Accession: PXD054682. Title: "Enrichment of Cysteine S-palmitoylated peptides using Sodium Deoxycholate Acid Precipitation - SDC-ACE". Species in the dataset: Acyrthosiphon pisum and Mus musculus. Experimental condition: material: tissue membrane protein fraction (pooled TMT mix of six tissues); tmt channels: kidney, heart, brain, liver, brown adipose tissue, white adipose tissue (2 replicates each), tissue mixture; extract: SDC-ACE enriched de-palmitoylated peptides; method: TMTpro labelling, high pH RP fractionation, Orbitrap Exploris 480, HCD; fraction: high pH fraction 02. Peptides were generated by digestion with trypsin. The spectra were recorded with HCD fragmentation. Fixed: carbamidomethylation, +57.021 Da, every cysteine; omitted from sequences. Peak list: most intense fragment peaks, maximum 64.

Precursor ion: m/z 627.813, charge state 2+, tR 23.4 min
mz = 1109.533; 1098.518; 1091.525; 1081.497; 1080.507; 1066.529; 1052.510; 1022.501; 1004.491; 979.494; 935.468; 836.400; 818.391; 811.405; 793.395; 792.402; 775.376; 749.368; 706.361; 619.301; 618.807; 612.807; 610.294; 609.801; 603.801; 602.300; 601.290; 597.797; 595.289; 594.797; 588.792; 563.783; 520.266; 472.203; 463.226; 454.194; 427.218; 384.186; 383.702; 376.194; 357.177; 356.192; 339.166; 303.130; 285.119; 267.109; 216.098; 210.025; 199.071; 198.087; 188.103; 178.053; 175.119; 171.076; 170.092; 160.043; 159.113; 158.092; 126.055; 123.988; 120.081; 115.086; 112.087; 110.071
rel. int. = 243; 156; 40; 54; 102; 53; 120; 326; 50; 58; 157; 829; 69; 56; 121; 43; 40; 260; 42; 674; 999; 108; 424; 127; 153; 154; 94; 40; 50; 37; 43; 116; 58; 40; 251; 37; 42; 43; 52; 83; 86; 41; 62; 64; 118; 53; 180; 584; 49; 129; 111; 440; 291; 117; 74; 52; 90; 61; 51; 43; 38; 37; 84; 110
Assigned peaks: 175.119 y1, 376.194 y4, 463.226 y5, 383.702 y7++, 427.218 y8++, 520.266 y10++, 563.783 y11++, 216.098 b2, 303.130 b3, 792.402 b7, 1080.507 b11, 158.092 y1-NH3, 602.300 y6-NH3, 749.368 y7-NH3, 836.400 y8-NH3, 935.468 y9-NH3, 1022.501 y10-NH3, 1109.533 y11-NH3, 198.087 b2-H2O, 199.071 b2-NH3, 285.119 b3-H2O, 384.186 b4-H2O, 472.203 b5-NH3, 775.376 b7-NH3, 188.103 a2, 1052.510 a11, 618.807 precursor-H2O++, 619.301 precursor-NH3++, 112.087 imm(R-NH3), 120.081 imm(F)
Assignment: QSSVSFRSGGSR (0.99)
PTMs: none
Intensity explained: 61%
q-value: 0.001
Measured neutral mass: 1253.611 Da
Order not fixed by the main ion series: F6-R7, G9-S11